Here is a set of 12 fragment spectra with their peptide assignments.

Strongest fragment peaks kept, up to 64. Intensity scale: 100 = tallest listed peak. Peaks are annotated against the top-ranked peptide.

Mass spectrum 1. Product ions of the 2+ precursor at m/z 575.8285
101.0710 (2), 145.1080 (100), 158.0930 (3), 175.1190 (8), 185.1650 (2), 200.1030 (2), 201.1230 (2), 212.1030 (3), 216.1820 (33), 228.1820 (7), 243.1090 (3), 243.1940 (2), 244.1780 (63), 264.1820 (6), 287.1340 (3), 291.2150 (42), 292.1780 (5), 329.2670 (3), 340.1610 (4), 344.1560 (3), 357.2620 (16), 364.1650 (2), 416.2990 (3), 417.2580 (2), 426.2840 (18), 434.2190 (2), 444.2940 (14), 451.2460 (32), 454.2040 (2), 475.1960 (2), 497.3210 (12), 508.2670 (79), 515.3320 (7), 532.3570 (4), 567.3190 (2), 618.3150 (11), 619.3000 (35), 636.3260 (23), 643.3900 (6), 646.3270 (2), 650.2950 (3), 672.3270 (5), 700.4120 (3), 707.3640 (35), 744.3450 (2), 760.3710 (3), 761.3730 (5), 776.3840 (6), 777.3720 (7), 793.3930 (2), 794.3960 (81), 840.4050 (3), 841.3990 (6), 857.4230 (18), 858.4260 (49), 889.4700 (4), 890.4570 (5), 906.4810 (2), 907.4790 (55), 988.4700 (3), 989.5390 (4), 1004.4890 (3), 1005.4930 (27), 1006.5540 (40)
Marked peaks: {"tag ion": 145.1080, "y6": 794.3960, "y3": 508.2670, "b1": 244.1780, "y7": 907.4790, "y1": 291.2150, "y5": 707.3640, "y4-NH3": 619.3000, "a1": 216.1820, "y2": 451.2460, "y4": 636.3260, "b3-H2O": 426.2840, "b2": 357.2620, "b3": 444.2940, "b4-H2O": 497.3210, "y4-H2O": 618.3150, "y6-NH3": 777.3720, "b4": 515.3320, "b5": 643.3900, "y6-H2O": 776.3840, "y7-NH3": 890.4570, "y7-H2O": 889.4700, "a2": 329.2670, "a3": 416.2990, "b6": 700.4120, "int(SAQG)": 344.1560, "int(SAQ)": 287.1340, "y2-NH3": 434.2190, "imm Q": 101.0710, "int(AQ)": 200.1030, "p-NH3^2": 567.3190, "int(IS)": 201.1230}
Potential peptides: {"[iTRAQ4plex]-VISAQGC[Carbamidomethyl]K[iTRAQ4plex]": 0.99}
Elemental formula: C43[13C]6H87N13[15N]2O14S; Protein: Sodium/potassium-transporting ATPase subunit alpha-4 (Atp1a4, Q9WV27); Observed mass: 1149.642 Da

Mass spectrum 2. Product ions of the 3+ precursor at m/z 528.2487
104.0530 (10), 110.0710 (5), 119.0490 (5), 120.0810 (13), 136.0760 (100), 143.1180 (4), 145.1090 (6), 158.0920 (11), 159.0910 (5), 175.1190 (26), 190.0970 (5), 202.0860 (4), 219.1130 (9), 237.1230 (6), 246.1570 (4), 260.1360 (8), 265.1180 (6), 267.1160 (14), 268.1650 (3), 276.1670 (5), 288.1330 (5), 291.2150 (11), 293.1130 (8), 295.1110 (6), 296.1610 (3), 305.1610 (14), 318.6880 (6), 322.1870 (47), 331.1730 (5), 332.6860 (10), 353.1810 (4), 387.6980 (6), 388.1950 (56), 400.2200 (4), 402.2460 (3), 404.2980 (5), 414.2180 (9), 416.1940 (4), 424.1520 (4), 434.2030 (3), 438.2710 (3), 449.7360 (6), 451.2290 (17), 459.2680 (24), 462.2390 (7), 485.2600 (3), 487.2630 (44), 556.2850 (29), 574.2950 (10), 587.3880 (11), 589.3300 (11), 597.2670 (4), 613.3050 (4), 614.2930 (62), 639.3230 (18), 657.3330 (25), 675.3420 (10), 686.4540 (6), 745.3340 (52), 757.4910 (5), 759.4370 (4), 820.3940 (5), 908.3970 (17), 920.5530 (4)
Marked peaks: {"imm Y": 136.0760, "y4": 614.2930, "b3": 388.1950, "y5": 745.3340, "y2": 322.1870, "b4": 487.2630, "b5-H2O": 556.2850, "y1": 175.1190, "b6-H2O": 657.3330, "a4": 459.2680, "y6": 908.3970, "y3": 451.2290, "int(YM-CO)": 267.1160, "y2-NH3": 305.1610, "imm F": 120.0810, "y1-NH3": 158.0920, "b6": 675.3420, "b5": 574.2950, "imm M": 104.0530, "int(YE)": 293.1130, "b1": 260.1360, "tag ion": 145.1090, "int(TY-CO)": 237.1230, "int(TY)": 265.1180, "int(YM)": 295.1110, "b7-H2O": 820.3940, "b2": 331.1730, "int(MYE)": 424.1520, "y4-NH3": 597.2670, "y3-NH3": 434.2030}
Potential peptides: {"[iTRAQ4plex]-DAGVSTYMYEFR": 0.99}
Elemental formula: C68[13C]3H103N16[15N]O22S; Observed mass: 1581.724 Da

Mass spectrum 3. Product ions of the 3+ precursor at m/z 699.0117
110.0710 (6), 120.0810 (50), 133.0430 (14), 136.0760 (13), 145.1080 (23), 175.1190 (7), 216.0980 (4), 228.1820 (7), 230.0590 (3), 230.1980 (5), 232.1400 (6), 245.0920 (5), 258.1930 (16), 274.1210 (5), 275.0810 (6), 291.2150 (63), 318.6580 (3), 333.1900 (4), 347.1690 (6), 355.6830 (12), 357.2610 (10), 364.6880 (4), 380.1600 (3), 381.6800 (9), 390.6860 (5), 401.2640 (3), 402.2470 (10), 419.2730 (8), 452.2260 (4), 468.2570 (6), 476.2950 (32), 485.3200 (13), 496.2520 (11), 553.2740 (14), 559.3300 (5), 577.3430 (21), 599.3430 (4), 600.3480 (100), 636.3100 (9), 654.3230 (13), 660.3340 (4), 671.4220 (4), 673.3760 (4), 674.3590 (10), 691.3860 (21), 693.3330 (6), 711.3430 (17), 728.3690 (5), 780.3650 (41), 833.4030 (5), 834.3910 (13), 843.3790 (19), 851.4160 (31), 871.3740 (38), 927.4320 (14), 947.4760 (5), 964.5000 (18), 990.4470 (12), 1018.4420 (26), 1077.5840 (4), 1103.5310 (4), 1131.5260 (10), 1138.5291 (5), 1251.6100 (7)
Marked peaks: {"y1": 291.2150, "imm F": 120.0810, "b7": 871.3740, "y3": 476.2950, "y6": 851.4160, "b8": 1018.4420, "tag ion": 145.1080, "y5": 691.3860, "y4": 577.3430, "a7": 843.3790, "y7": 964.5000, "b6": 711.3430, "imm C(cam)": 133.0430, "b4": 553.2740, "y6-NH3": 834.3910, "imm Y": 136.0760, "b5": 654.3230, "a8": 990.4470, "b3": 496.2520, "y5-NH3": 674.3590, "b9": 1131.5260, "y2-NH3": 402.2470, "b5-H2O": 636.3100, "y2": 419.2730, "a3": 468.2570, "p-NH3^3": 693.3330, "int(C[Carbamidomethyl]N)": 275.0810, "b1": 232.1400, "y7-NH3": 947.4760, "y6-H2O": 833.4030, "y4-H2O": 559.3300, "int(LC[Carbamidomethyl])": 274.1210, "b2": 333.1900, "y5-H2O": 673.3760, "y8": 1077.5840, "int(NT)": 216.0980, "a9": 1103.5310, "y2-H2O": 401.2640}
Potential peptides: {"[iTRAQ4plex]-STYGTGC[Carbamidomethyl]FLLC[Carbamidomethyl]NTGQK[iTRAQ4plex]": 0.99}
Elemental formula: C84[13C]6H143N23[15N]2O28S2; Protein: glycerol kinase (Gykl1, Q8C635); Observed mass: 2094.013 Da

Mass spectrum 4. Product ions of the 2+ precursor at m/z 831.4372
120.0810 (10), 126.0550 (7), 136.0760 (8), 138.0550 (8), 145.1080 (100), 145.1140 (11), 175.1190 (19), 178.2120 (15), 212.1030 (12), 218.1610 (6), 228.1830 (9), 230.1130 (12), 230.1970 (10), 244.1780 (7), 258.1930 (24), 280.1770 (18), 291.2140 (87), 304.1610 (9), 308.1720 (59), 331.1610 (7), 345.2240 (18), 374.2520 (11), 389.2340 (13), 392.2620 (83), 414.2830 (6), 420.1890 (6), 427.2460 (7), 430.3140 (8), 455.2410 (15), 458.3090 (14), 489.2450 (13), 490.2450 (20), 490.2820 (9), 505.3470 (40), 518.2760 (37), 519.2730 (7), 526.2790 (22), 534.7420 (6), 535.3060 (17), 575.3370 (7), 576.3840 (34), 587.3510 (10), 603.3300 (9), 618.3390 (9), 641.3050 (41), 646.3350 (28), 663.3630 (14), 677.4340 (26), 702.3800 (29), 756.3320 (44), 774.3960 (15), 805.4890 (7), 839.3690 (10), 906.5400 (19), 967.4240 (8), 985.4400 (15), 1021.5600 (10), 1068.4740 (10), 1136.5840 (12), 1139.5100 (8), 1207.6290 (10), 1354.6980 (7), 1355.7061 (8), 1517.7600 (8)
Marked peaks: {"tag ion": 145.1080, "y1": 291.2140, "y2": 392.2620, "b1": 308.1720, "b5": 756.3320, "b4": 641.3050, "y3": 505.3470, "y4": 576.3840, "y5": 677.4340, "b3": 526.2790, "y7": 906.5400, "a1": 280.1770, "b7": 985.4400, "b2": 455.2410, "y9": 1136.5840, "int(TQ-H2O)": 212.1030, "int(TQ)": 230.1130, "y2-H2O": 374.2520, "y8": 1021.5600, "b8-H2O": 1068.4740, "y10": 1207.6290, "imm F": 120.0810, "b6-H2O": 839.3690, "b9-H2O": 1139.5100, "imm Y": 136.0760, "b7-H2O": 967.4240, "y11 iso1": 1355.7061, "y6": 805.4890, "a2": 427.2460, "y11": 1354.6980, "int(TQT)": 331.1610}
Potential peptides: {"[iTRAQ4plex]-YFADDTQTALTK[iTRAQ4plex]": 0.99}
Elemental formula: C69[13C]6H116N16[15N]2O24; Protein: E3 UFM1-protein ligase 1 (Ufl1, Q8CCJ3); Observed mass: 1660.860 Da

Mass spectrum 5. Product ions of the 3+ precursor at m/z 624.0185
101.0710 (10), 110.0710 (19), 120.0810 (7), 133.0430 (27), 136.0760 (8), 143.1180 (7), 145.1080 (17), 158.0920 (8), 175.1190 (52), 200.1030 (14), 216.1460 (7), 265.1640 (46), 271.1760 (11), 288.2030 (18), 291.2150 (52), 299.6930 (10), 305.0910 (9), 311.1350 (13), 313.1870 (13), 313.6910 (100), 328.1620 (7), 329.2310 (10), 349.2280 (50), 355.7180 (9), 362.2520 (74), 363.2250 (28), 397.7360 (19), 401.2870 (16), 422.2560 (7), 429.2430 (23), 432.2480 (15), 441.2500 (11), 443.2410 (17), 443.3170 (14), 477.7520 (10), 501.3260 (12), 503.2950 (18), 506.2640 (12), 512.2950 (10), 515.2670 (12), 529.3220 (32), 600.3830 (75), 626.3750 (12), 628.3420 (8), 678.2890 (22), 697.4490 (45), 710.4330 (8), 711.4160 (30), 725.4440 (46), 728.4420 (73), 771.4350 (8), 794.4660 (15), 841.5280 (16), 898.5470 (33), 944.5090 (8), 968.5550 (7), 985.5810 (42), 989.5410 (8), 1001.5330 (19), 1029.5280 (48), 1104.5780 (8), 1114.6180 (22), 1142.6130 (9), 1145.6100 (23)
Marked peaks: {"b4^2": 313.6910, "y5": 600.3830, "y6": 728.4420, "y1": 175.1190, "b8": 1029.5280, "b5": 725.4440, "b3^2": 265.1640, "a5": 697.4490, "y9": 985.5810, "y8": 898.5470, "b3": 529.3220, "y6-NH3": 711.4160, "b5^2": 363.2250, "imm C(cam)": 133.0430, "y10": 1145.6100, "a9": 1114.6180, "a8": 1001.5330, "y2": 288.2030, "b6^2": 443.2410, "tag ion": 145.1080, "y3": 401.2870, "y7": 841.5280, "int(QA)": 200.1030, "int(LQA)": 313.1870, "a3": 501.3260, "b8^2": 515.2670, "b8-H2O^2": 506.2640, "b4": 626.3750, "y2-NH3": 271.1760, "b3-NH3": 512.2950, "imm Q": 101.0710, "b7-H2O^2": 477.7520, "int(C[Carbamidomethyl]SG)": 305.0910, "b9": 1142.6130, "y1-NH3": 158.0920, "int(QAQ)": 328.1620, "y9-NH3": 968.5550}
Potential peptides: {"[iTRAQ4plex]-RVEPVC[Carbamidomethyl]SGLQAQILR": 0.99}
Elemental formula: C77[13C]3H140N25[15N]O23S; Protein: MICOS complex subunit Mic25 (Chchd6, Q91VN4); Observed mass: 1869.034 Da

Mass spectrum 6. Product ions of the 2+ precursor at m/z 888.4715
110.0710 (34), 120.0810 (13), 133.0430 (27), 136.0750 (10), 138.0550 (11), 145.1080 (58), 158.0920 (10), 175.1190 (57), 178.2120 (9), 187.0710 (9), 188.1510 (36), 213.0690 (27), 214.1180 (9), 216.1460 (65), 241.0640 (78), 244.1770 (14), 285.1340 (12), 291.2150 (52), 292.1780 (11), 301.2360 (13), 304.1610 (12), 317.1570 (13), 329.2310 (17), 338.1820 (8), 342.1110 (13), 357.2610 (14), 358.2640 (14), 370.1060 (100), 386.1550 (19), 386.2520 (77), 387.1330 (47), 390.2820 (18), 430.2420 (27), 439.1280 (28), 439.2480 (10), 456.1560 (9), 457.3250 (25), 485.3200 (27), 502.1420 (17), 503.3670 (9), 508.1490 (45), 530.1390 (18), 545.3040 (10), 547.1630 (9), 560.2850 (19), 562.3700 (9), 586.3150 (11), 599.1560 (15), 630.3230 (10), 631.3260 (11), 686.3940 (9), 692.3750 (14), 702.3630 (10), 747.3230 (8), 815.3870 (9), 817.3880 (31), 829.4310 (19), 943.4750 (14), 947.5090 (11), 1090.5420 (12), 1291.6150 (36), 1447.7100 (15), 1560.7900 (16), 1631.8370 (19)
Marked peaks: {"b3": 386.2520, "b1": 216.1460, "tag ion": 145.1080, "y1": 175.1190, "a1": 188.1510, "y10": 1291.6150, "imm H": 110.0710, "b4": 485.3200, "a4": 457.3250, "y6": 829.4310, "b2": 329.2310, "y13": 1560.7900, "y12": 1447.7100, "y5": 692.3750, "y7": 943.4750, "imm F": 120.0810, "a2": 301.2360, "y2": 304.1610, "y8": 1090.5420, "b8": 947.5090, "y1-NH3": 158.0920, "y4": 545.3040, "b6": 686.3940}
Potential peptides: {"[iTRAQ4plex]-ALGVSNFNHFQIER": 0.99}
Elemental formula: C77[13C]3H122N23[15N]O22; Observed mass: 1774.928 Da

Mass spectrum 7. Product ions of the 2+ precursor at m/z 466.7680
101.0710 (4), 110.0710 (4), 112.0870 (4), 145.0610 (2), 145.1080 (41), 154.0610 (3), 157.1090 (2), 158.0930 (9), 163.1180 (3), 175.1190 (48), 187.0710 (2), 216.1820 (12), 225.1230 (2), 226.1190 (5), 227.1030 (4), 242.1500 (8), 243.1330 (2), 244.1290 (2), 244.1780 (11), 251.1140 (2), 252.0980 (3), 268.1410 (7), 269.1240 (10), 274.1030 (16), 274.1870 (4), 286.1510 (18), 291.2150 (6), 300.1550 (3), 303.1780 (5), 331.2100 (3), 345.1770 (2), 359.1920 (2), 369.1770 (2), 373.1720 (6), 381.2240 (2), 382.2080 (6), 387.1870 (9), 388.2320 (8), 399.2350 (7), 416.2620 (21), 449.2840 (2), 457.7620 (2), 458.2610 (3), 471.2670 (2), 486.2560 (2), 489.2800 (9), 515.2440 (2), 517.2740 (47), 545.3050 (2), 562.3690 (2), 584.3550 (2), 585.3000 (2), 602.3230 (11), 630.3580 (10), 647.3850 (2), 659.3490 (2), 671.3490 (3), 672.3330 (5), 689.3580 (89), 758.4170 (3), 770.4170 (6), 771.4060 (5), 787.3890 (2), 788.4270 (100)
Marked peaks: {"y6": 689.3580, "y1": 175.1190, "b4": 517.2740, "tag ion": 145.1080, "y3": 416.2620, "y2-NH3": 286.1510, "int(SGE)": 274.1030, "a1": 216.1820, "b1": 244.1780, "y5": 602.3230, "b5": 630.3580, "a4": 489.2800, "y1-NH3": 158.0930, "int(SGEL)": 387.1870, "int(LQ)": 242.1500, "b3": 388.2320, "y3-NH3": 399.2350, "y2": 303.1780, "y6-NH3": 672.3330, "imm R-NH3": 112.0870, "imm Q": 101.0710, "b6": 758.4170, "int(GEL)": 300.1550, "y6-H2O": 671.3490, "b2": 331.2100, "int(SG)": 145.0610, "y4": 545.3050, "int(GE)": 187.0710, "p-H2O^2": 457.7620, "int(EL)": 243.1330, "y1-H2O": 157.1090, "int(EL-H2O)": 225.1230, "y5-NH3": 585.3000}
Potential peptides: {"[iTRAQ4plex]-VSGELQR": 0.99}
Elemental formula: C36[13C]3H69N12[15N]O13; Protein: 14 kDa phosphohistidine phosphatase (Phpt1, Q9DAK9); Observed mass: 931.521 Da

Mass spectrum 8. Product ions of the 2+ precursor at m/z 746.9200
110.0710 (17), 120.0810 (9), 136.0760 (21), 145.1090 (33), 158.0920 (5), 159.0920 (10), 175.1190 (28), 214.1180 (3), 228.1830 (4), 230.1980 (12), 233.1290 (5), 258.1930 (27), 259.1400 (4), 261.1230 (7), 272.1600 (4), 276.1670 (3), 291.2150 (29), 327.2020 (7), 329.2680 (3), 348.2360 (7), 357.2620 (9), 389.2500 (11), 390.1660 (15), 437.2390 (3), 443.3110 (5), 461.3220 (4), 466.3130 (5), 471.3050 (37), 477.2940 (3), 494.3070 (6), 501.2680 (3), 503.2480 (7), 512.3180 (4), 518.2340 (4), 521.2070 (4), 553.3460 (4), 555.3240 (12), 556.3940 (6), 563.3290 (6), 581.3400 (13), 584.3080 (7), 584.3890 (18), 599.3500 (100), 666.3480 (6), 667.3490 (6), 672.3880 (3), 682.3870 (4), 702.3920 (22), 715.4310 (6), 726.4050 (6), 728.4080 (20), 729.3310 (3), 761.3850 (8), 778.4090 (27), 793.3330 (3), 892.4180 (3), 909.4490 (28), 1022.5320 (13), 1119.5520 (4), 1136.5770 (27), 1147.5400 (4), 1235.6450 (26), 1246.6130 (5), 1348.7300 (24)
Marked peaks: {"b3": 471.3050, "tag ion": 145.1090, "y1": 175.1190, "y7": 909.4490, "y9": 1136.5770, "y6": 778.4090, "b1": 258.1930, "y10": 1235.6450, "imm Y": 136.0760, "b4": 584.3890, "int(PYE)": 390.1660, "y8": 1022.5320, "a1": 230.1980, "y3": 389.2500, "b2": 357.2620, "y6-NH3": 761.3850, "int(VNI)": 327.2020, "int(PY)": 261.1230, "int(PYEL)": 503.2480, "a4": 556.3940, "b5": 715.4310, "int(PY-CO)": 233.1290, "a3": 443.3110, "y1-NH3": 158.0920, "y9-NH3": 1119.5520, "y2-NH3": 259.1400, "int(MPYE)": 521.2070, "y4-NH3": 501.2680, "int(VN)": 214.1180, "y7-NH3": 892.4180, "a2": 329.2680, "y2": 276.1670}
Potential peptides: {"[iTRAQ4plex]-LVNIMPYELTR": 0.99}
Elemental formula: C65[13C]3H113N16[15N]O18S; Protein: Receptor-type tyrosine-protein phosphatase F (Ptprf, A2A8L5); Observed mass: 1491.825 Da

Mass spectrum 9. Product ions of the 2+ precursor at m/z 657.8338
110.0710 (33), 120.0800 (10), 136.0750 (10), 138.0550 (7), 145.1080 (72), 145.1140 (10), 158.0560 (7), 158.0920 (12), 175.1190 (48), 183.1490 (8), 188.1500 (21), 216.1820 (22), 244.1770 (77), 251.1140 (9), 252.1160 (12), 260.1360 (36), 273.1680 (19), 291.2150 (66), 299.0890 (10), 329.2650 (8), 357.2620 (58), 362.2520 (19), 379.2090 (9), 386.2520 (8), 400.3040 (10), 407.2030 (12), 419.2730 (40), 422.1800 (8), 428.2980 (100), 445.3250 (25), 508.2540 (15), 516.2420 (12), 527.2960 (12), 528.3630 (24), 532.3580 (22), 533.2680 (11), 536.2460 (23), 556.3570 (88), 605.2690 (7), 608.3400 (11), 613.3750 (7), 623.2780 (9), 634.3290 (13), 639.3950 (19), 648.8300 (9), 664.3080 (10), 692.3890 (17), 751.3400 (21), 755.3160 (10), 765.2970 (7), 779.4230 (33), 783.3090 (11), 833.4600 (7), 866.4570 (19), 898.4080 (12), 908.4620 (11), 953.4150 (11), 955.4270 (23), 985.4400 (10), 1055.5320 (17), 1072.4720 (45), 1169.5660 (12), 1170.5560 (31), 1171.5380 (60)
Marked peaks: {"tag ion": 145.1080, "y1": 291.2150, "y3": 419.2730, "b1": 260.1360, "y6": 779.4230, "b3": 536.2460, "y4": 532.3580, "y2": 362.2520, "y5": 692.3890, "y8": 1055.5320, "a3": 508.2540, "b2": 407.2030, "b7": 953.4150, "b5": 783.3090, "y7": 908.4620, "a5": 755.3160, "imm F": 120.0800, "a2": 379.2090, "p-H2O^2": 648.8300, "b4": 623.2780, "b4-H2O": 605.2690, "b5-H2O": 765.2970}
Potential peptides: {"[iTRAQ4plex]-DFESC[Carbamidomethyl]LGAK[iTRAQ4plex]": 0.99}
Elemental formula: C51[13C]6H91N13[15N]2O18S; Protein: Cytoplasmic aconitate hydratase (Aco1, P28271); Observed mass: 1313.653 Da

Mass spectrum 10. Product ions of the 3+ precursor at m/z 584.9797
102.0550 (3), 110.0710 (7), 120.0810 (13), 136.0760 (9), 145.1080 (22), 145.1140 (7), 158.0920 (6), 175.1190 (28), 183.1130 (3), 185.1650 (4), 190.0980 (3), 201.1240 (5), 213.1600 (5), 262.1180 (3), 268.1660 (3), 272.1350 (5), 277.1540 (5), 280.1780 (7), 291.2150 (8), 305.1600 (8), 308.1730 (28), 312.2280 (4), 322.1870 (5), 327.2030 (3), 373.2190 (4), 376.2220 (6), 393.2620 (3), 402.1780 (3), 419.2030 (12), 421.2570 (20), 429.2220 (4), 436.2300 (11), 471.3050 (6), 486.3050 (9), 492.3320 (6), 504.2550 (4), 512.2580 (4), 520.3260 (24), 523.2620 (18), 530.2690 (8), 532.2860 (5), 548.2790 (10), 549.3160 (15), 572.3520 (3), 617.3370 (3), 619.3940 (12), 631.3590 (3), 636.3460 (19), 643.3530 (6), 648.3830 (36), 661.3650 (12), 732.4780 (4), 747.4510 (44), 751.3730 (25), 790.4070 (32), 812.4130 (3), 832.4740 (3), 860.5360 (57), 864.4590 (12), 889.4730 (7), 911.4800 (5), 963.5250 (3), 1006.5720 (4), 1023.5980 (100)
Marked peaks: {"b6": 790.4070, "y1": 175.1190, "y6": 751.3730, "tag ion": 145.1080, "y5": 636.3460, "y4": 523.2620, "imm F": 120.0810, "b5": 661.3650, "y7": 864.4590, "y3-NH3": 419.2030, "y3": 436.2300, "b4": 548.2790, "b4-H2O": 530.2690, "b7": 889.4730, "y1-NH3": 158.0920, "b5-H2O": 643.3530, "y2-NH3": 272.1350, "b3-H2O": 429.2220, "imm E": 102.0550, "y8": 963.5250}
Potential peptides: {"[iTRAQ4plex]-SNTTLEVLDLSFNR": 0.99}
Elemental formula: C73[13C]3H125N20[15N]O26; Protein: Leucine-rich repeat-containing protein 34 (Lrrc34, Q9DAM1); Observed mass: 1751.917 Da

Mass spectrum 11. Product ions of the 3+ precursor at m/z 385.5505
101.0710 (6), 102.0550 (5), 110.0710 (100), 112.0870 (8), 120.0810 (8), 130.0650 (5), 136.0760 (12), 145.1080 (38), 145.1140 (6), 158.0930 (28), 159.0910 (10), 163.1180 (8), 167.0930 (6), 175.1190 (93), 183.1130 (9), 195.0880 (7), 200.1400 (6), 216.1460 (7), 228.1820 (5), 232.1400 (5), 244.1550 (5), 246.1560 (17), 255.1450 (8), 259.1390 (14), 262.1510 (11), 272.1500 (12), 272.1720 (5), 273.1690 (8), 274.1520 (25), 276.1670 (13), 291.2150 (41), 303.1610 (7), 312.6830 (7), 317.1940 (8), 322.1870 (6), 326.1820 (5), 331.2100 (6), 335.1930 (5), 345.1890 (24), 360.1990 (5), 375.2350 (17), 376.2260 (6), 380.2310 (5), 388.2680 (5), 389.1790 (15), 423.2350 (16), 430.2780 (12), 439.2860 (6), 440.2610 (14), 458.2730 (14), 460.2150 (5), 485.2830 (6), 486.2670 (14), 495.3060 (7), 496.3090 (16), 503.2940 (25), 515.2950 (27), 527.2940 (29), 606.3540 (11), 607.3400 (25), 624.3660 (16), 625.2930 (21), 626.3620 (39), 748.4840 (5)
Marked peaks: {"imm H": 110.0710, "y1": 175.1190, "tag ion": 145.1080, "y1-NH3": 158.0930, "b4": 515.2950, "y4": 503.2940, "b1": 274.1520, "b2": 345.1890, "y3": 375.2350, "a1": 246.1560, "y2-NH3": 259.1390, "y4-NH3": 486.2670, "b3": 458.2730, "b3-H2O": 440.2610, "y2": 276.1670, "a3": 430.2780, "imm R-NH3": 112.0870, "a2": 317.1940, "int(GH)": 195.0880, "imm Q": 101.0710, "y4-H2O": 485.2830, "int(GH-CO)": 167.0930, "imm E": 102.0550}
Potential peptides: {"[iTRAQ4plex]-EALGHQVTR": 0.99}
Elemental formula: C46[13C]3H83N16[15N]O15; Protein: Probable arginine--tRNA ligase, mitochondrial (Rars2, Q3U186); Observed mass: 1153.630 Da

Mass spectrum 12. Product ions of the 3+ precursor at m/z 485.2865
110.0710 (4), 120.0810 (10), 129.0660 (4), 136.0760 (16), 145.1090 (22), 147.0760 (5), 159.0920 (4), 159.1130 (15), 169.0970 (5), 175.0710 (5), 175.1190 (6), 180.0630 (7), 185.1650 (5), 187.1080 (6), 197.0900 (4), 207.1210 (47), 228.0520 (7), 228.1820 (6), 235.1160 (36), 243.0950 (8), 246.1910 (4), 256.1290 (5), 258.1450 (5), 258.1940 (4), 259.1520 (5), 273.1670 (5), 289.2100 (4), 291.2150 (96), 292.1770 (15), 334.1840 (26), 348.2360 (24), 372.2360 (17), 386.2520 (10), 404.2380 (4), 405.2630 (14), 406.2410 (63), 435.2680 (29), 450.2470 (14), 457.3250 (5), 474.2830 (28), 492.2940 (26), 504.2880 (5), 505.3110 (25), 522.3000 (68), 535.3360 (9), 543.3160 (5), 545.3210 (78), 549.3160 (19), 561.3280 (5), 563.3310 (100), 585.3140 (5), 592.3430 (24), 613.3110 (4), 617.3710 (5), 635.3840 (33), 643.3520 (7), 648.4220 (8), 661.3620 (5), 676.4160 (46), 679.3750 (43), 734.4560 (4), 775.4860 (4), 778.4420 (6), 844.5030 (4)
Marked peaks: {"b4": 563.3310, "y1": 291.2150, "b4-H2O": 545.3210, "y2": 406.2410, "b5": 676.4160, "y5": 679.3750, "b3-H2O": 474.2830, "b3": 492.2940, "y3": 505.3110, "y4": 592.3430, "tag ion": 145.1090, "b1": 292.1770, "int(VS-CO)": 159.1130, "b2": 405.2630, "imm F": 120.0810, "a4": 535.3360, "a5": 648.4220, "y6": 778.4420, "int(VS)": 187.1080, "int(SS-CO)": 147.0760, "y5-H2O": 661.3620, "int(SS)": 175.0710, "int(VS-H2O)": 169.0970, "b6": 775.4860, "b7-H2O": 844.5030}
Potential peptides: {"[iTRAQ4plex]-FLSAIVSSVDK[iTRAQ4plex]": 0.99}
Elemental formula: C61[13C]6H112N14[15N]2O19; Protein: Ras GTPase-activating-like protein IQGAP1 (Iqgap1, Q9JKF1); Observed mass: 1452.838 Da

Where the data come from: organism=Mus musculus. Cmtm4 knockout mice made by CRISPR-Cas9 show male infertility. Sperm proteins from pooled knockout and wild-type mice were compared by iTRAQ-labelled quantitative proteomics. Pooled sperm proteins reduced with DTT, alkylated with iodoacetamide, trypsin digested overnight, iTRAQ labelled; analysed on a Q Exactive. Sample details: material: sperm; itraq mix: Cmtm4 knockout and wild type. The sample was digested using trypsin. The experiment used Q Exactive as its mass spectrometer.